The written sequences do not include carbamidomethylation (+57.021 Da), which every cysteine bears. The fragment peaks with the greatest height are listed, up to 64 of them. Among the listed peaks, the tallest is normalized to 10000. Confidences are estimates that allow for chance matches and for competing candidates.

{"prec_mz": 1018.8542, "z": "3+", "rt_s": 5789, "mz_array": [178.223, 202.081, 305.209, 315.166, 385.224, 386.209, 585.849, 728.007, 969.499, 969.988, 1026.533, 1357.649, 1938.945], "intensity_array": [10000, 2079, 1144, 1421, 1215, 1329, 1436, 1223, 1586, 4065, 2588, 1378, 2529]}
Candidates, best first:
- SNLAYDIVQLPTGLTGIK[+114.0429]VTYMEEER, probability 0.60
Matched peaks:
* 969.499 = y16²⁺
* 202.081 = b2
* 315.166 = b3
* 386.209 = b4

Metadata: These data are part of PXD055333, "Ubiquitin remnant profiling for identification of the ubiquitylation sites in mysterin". Origin (species): Homo sapiens. The study maps ubiquitylation sites in the ubiquitin ligase mysterin by ubiquitin remnant (K-ε-GG) profiling. HEK293T cells transiently expressed FLAG-tagged wild-type mysterin or its RING finger, RZ finger, ATPase, or combined mutants, or an empty mock control, each in duplicate. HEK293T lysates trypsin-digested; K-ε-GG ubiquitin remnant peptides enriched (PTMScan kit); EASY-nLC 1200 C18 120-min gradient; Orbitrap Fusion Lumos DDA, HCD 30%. Sample conditions: strain: HEK293T; material: cells; genotype: mysterin ATPase mutant (K2426A/K2775A) overexpression; extract: K-ε-GG ubiquitin remnant peptide enrichment. Enzyme: trypsin. The measurements used Orbitrap Fusion Lumos as the mass spectrometer and HCD for fragmentation.